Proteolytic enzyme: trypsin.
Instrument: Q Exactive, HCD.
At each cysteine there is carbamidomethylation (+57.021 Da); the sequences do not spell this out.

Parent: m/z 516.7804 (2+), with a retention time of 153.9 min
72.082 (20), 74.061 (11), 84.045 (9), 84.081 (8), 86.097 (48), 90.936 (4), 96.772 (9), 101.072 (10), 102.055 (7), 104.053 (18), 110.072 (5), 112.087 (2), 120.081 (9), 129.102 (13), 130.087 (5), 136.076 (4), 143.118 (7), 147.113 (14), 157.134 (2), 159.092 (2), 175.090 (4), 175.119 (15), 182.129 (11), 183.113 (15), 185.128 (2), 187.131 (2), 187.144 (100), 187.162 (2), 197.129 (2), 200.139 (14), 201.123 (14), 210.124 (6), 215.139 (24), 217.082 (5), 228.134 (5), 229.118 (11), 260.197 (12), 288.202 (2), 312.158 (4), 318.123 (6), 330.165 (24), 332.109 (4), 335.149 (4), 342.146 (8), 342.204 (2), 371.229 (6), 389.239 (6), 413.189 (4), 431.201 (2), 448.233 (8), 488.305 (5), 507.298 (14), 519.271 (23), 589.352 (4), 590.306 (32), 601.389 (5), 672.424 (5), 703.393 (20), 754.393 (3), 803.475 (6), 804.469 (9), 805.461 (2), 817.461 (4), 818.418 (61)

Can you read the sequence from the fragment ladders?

The precursor m/z of 516.7804 at charge 2+ translates to a neutral mass of 1031.546 Da.

Reading the y ions from the C-terminus, with water plus a proton (19.018) as the start:
y1 175.119: +156.101 = R
y2 335.149: +160.030 = C(+57.02)
y3 448.233: +113.084 = L/I
y4 519.271: +71.038 = A
y5 590.306: +71.035 = A
y6 703.393: +113.087 = L/I
y7 818.418: +115.025 = D
From: last y ion; to: whole peptide (MH+); difference: 214.14 = a gap that may be L/I + T (this step gives no order)

b-ion series, N-terminus onward, starting at 1.007 (a proton):
b2 215.139: +214.132 = a gap that may be L/I + T (this step gives no order)
b3 330.165: +115.026 = D

Result: [gap 214.132]DLAALCR, incomplete where a mass is shown. L is written for L/I.

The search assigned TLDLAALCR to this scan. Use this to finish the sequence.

214.132 Da is TL, whose residues add up to 214.132.
The peptide's calculated mass is 1031.543 Da.

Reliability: 99%
Fragment assignments:
y1 +R 175.12
y2 +C 335.15
y3 +L 448.23
y4 +A 519.27
y5 +A 590.31
y6 +L 703.39
y7 +D 818.42
b2 +TL 215.14
b3 +D 330.17
y2-17 318.12
b2-18 197.13
b3-18 312.16
a1 74.06
a2 187.14
internal-LA-28 157.13
internal-LA 185.13
internal-LD-28 201.12
internal-LD 229.12
internal-LDL 342.20
immonium L/I 86.10
immonium R-17 112.09